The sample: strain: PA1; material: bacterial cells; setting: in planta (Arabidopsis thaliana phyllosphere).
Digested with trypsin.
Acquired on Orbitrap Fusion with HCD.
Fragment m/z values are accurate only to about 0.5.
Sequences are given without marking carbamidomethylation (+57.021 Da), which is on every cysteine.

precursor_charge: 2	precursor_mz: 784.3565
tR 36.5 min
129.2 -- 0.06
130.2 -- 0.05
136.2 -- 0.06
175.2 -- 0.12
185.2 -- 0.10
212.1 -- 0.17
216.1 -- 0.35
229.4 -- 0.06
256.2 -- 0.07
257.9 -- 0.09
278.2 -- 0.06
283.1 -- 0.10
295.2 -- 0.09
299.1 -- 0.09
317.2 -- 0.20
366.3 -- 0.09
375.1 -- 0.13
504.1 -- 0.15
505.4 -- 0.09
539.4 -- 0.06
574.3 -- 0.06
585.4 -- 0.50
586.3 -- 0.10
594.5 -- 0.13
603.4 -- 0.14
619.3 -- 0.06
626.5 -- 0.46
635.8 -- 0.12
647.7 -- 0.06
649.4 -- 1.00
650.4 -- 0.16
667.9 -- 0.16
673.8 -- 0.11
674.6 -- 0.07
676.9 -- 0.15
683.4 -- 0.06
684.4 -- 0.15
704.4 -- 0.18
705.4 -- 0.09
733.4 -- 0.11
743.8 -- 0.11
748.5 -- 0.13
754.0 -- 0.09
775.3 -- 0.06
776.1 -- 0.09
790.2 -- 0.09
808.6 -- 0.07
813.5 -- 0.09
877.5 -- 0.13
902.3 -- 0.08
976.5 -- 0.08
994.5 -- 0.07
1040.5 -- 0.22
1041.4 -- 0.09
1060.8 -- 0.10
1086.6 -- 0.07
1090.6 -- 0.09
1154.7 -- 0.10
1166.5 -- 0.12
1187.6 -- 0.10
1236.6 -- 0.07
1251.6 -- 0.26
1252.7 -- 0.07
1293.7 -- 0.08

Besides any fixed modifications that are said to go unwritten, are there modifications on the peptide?
Yes. Modification(s): oxidation on M12.

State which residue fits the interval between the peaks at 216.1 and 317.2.
Measured gap 101.1 versus residue mass 101.0: a match to threonine (T).

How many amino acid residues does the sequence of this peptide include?
Number of residues: 13.

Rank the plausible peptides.
TNTPNYEVPTEM(ox)R
Confidence: 99%

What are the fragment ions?
immonium Y (136.2); y1 (175.2); b2 (216.1); b3-H2O (299.1); b3 (317.2); y10 2+ (626.5); y5 (649.4); y5 iso1 (650.4); y11-H2O 2+ (667.9); y11 2+ (676.9); y6 (748.5); p-H2O 2+ (775.3); y7 (877.5); b8-NH3 (902.3); y8 (1040.5); y8 iso1 (1041.4); y9 (1154.7); y10 (1251.6); y10 iso1 (1252.7)

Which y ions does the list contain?
y1, y5, y6, y7, y8, y9, y10 and y11.